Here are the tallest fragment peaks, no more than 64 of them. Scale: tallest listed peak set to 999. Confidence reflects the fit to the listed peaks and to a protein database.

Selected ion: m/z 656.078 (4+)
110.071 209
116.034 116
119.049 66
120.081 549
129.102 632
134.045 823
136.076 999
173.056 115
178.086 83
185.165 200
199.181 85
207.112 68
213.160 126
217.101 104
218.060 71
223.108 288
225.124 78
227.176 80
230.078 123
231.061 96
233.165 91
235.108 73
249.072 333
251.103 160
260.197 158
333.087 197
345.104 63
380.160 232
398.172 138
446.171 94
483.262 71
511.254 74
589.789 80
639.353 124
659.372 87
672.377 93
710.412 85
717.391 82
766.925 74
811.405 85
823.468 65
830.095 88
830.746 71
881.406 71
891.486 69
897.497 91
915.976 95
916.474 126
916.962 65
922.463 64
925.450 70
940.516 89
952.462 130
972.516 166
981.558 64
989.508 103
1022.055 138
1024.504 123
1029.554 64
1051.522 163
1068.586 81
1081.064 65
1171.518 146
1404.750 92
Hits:
1. YSFIKGDTSGDYRKVLLVLCGGDD, 0.90
Formula: C116H181N29O38S
Monoisotopic mass: 2620.2843 Da
Bond coverage: 11 of 23
From protein: Annexin A4 (ANXA4, P09525)
Protein positions: 296-319
Taxon: Homo sapiens
Residues the ladder does not order: Y1-S2, G6-D7, T8-D11, Y12-L16, L19-G22
Assignments:
134.045  y1
249.072  y2
251.103  b2
398.172  b3
511.254  b4
639.353  b5
811.405  b7
1171.518  b11
915.976  b16(2+)
972.516  b17(2+)
1022.055  b18(2+)
830.095  b23(3+)
116.034  y1-H2O
231.061  y2-H2O
345.104  y4-H2O
380.160  b3-H2O
223.108  a2
483.262  a4
173.056  internal GD
185.165  internal VL-CO
199.181  internal LL-CO
207.112  internal SF-CO
213.160  internal VL
217.101  internal LC
218.060  internal CGG
227.176  internal LL
230.078  internal GGD
235.108  internal SF
333.087  internal CGGD
120.081  imm. F
136.076  imm. Y
916.474  b16(2+) isotope

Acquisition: The study covers Escherichia coli and Homo sapiens. Sample conditions: strain: A549; material: cells. Peptides analyzed as is, no protease digest. How were the spectra acquired? On Orbitrap Exploris 480, using HCD.